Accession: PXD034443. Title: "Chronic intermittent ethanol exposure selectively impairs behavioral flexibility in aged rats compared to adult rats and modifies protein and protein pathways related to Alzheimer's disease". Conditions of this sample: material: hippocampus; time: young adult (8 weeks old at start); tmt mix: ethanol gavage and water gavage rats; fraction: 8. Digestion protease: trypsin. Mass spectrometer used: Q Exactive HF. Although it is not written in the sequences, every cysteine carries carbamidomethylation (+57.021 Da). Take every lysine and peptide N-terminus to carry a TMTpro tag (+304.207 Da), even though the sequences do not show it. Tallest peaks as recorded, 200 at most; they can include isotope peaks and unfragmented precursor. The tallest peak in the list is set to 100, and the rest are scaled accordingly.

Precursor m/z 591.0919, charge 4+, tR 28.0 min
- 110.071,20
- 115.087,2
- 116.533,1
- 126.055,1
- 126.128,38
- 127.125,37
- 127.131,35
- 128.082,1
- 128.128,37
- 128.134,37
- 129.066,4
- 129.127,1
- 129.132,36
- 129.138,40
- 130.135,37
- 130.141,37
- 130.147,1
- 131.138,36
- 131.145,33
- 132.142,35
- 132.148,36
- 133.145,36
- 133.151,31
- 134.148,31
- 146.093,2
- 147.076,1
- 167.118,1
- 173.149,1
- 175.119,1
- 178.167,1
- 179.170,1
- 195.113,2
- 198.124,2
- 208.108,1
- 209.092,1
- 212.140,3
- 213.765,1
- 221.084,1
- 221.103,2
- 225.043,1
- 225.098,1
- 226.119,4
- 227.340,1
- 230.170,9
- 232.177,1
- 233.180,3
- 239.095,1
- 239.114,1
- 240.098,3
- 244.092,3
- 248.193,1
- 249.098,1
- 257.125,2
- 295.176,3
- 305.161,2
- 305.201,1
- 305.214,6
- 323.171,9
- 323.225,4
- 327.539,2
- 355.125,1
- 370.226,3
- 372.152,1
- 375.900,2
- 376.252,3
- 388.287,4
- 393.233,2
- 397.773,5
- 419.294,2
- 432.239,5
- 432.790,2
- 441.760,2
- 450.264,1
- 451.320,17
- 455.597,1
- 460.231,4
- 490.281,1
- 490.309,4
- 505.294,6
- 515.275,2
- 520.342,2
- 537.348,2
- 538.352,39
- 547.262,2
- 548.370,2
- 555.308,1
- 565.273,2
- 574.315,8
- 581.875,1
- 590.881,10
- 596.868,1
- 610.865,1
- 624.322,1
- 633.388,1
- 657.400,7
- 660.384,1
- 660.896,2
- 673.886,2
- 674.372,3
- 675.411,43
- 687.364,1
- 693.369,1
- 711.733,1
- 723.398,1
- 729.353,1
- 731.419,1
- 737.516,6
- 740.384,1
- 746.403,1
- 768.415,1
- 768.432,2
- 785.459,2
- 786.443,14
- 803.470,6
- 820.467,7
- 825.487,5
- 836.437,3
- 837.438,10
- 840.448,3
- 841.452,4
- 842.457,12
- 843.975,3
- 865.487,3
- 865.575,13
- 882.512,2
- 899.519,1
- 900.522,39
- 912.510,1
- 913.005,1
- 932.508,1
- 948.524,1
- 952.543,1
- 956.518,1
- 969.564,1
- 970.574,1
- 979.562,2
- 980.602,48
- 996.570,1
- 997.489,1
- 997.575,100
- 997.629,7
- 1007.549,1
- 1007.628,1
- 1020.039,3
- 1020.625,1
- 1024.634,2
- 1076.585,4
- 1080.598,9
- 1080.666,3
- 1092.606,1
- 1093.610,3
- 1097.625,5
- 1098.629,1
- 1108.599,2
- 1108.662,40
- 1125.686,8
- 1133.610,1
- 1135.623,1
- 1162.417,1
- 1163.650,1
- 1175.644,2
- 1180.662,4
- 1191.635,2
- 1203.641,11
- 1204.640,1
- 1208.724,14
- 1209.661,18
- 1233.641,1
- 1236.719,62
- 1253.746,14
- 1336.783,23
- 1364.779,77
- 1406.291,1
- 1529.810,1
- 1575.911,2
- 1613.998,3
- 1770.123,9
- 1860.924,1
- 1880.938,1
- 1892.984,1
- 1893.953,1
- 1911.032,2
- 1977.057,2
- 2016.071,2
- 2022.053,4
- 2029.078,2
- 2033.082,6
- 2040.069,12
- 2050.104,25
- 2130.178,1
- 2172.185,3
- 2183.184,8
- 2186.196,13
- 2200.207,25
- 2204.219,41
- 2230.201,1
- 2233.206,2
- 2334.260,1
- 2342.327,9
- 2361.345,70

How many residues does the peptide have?
Peptide length = 13 residues.

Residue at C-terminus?
The residue is lysine (K).

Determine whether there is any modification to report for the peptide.
No, none to report.

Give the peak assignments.
- 451.320: y1 +K
- 538.352: y2 +S
- 675.411: y3 +H
- 803.470: y4 +Q
- 900.522: y5 +P
- 997.575: y6 +P
- 737.516: b1 +K
- 397.773: b2^2 +G
- 865.575: b3 +A
- 980.602: b4 +D
- 1108.662: b5 +Q
- 1236.719: b6 +Q
- 1364.779: b7 +Q
- 731.419: b8^2 +P
- 843.975: b10^2 +PQ
- 912.510: b11^2 +H
- 1911.032: b12 +S
- 520.342: y2-18
- 657.400: y3-18
- 785.459: y4-18
- 786.443: y4-17
- 393.233: y4-18^2
- 882.512: y5-18
- 441.760: y5-18^2
- 979.562: y6-18
- 490.281: y6-18^2
- 1108.599: y7-17
- 740.384: y10-17^2
- 673.886: b7-18^2
- 1080.666: a5
- 1208.724: a6
- 1336.783: a7
- 2361.345: precursor
- 129.066: int. GA
- 167.118: int. PP-28
- 195.113: int. PP
- 198.124: int. QP-28
- 225.098: int. HS
- 226.119: int. QP
- 244.092: int. DQ
- 257.125: int. QQ
- 323.171: int. QPP
- 372.152: int. DQQ
- 460.231: int. PPQH
- 547.262: int. PPQHS
- 110.071: Imm-H
- 305.214: tag ion
- 126.128: tag reporter
- 127.125: tag reporter
- 127.131: tag reporter
- 128.128: tag reporter
- 128.134: tag reporter
- 129.127: tag reporter
- 129.132: tag reporter
- 129.138: tag reporter
- 130.135: tag reporter
- 130.141: tag reporter
- 130.147: tag reporter
- 131.138: tag reporter
- 131.145: tag reporter
- 132.142: tag reporter
- 132.148: tag reporter
- 133.145: tag reporter
- 133.151: tag reporter
- 134.148: tag reporter
- 913.005: b11^2 13C

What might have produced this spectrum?
KGADQQQPPQHSK
ID confidence: 99%
Lower-ranked matches: none

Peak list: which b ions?
b1, b2, b3, b4, b5, b6, b7, b8, b10, b11 and b12.